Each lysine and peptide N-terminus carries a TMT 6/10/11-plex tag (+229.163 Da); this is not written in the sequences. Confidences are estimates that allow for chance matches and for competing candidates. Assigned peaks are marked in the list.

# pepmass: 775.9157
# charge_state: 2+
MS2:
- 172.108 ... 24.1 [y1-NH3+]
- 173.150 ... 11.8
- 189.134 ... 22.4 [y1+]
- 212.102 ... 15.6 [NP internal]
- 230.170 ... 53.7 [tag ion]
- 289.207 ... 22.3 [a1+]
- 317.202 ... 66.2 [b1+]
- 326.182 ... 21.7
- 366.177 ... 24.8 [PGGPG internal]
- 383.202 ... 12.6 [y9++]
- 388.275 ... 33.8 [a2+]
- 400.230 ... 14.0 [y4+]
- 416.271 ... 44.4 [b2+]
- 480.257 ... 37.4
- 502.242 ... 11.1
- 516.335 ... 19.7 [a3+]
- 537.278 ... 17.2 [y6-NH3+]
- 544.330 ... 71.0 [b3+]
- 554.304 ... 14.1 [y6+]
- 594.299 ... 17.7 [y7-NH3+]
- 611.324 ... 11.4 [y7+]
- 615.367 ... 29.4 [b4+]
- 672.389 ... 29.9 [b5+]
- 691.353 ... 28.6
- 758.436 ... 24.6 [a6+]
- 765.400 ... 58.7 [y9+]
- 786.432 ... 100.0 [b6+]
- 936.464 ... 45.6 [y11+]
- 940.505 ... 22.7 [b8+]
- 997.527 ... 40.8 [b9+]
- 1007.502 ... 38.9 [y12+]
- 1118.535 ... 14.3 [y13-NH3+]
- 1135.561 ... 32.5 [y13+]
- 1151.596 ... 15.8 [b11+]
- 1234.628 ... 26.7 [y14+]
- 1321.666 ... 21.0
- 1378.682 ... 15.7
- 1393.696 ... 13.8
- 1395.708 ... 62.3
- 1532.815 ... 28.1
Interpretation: SVQAGNPGGPGPGGR[+14.0157]
Match probability: 0.90
Mods: methylation on R15
Molecular formula: C62[13C]4H108N21[15N]O21
Monoisotopic mass: 1549.8164 Da
Precursor mass error: +0.3 ppm
Explained intensity: 79%
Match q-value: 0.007
Source protein: Far upstream element-binding protein 1 (FUBP1, A0A8C0MP25)
Protein positions: 366-380
Taxon: Canis lupus
Stretches of unproven order: P7-G8, P10-G11, P12-G14

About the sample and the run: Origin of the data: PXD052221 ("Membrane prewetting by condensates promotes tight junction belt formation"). The analysed material came from Canis lupus familiaris. Sample conditions: strain: MDCK-II. The digesting enzyme was trypsin. Tandem mass spectra were obtained on Orbitrap Fusion Lumos.